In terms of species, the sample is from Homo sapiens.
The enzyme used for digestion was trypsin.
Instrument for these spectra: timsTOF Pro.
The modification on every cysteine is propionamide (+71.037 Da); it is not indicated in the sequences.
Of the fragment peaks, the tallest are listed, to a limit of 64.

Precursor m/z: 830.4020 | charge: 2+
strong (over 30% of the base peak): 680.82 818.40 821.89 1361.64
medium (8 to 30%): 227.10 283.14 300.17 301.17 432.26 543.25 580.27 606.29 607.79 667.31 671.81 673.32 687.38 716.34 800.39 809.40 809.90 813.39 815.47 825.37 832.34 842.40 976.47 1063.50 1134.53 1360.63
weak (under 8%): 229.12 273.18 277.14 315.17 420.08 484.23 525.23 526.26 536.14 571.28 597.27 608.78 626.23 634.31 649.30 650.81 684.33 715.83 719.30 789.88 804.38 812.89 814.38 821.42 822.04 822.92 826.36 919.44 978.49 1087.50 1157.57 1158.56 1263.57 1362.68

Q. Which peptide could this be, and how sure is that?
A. R[Deamidated]AAPEASGTPSSDAVSR, 90%

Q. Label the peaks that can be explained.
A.
m/z 227.10: PE internal
m/z 283.14: b_3-17
m/z 300.17: b_3
m/z 432.26: y_4
m/z 526.26: b_5
m/z 580.27: b_6-17
m/z 634.31: y_6
m/z 667.31: b_7-17
m/z 671.81: y_14-18^2
m/z 680.82: y_14^2
m/z 684.33: b_7
m/z 716.34: y_15^2
m/z 800.39: y_8-18
m/z 818.40: y_8
m/z 821.89: precursor-17^2
m/z 825.37: b_9-17
m/z 842.40: b_9
m/z 919.44: y_9
m/z 976.47: y_10
m/z 1063.50: y_11
m/z 1134.53: y_12
m/z 1263.57: y_13
m/z 1360.63: y_14

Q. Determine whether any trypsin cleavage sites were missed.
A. No.

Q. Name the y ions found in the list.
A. y4, y6, y8, y9, y10, y11, y12, y13, y14 and y15.